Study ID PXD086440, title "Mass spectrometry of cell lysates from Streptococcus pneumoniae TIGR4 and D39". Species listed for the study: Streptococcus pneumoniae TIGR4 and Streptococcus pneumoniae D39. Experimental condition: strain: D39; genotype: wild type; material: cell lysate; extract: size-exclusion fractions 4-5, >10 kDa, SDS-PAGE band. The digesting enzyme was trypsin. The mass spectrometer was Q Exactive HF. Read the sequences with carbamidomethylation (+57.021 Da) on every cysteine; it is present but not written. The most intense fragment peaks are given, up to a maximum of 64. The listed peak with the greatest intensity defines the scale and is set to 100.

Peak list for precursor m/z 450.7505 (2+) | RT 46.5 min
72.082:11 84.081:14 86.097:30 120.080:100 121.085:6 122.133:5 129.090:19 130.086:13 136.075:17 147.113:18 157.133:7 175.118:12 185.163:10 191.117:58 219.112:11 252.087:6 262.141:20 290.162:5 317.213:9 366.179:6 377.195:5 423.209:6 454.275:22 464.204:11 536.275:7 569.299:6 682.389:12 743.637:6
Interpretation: AFLDHGLK 99%
Molecular formula: C42H65N11O11; Monoisotopic mass: 899.4865 Da; Mass error: -0.1 ppm; Backbone bonds with an ion: 5 of 7; From protein: DNA-directed RNA polymerase subunit beta (rpoB, Q04IK6); Location: 39-46; Taxon: Streptococcus pneumoniae; Precursor neutral mass: 899.486 Da
Peaks accounted for:
m/z 147.113: y(1)+
m/z 317.213: y(3)+
m/z 454.275: y(4)+
m/z 569.299: y(5)+
m/z 682.389: y(6)+
m/z 219.112: b(2)+
m/z 130.086: y(1)-NH3+
m/z 191.117: a(2)+
m/z 84.081: immonium K-NH3
m/z 86.097: immonium L/I
m/z 120.080: immonium F
m/z 121.085: immonium F isotope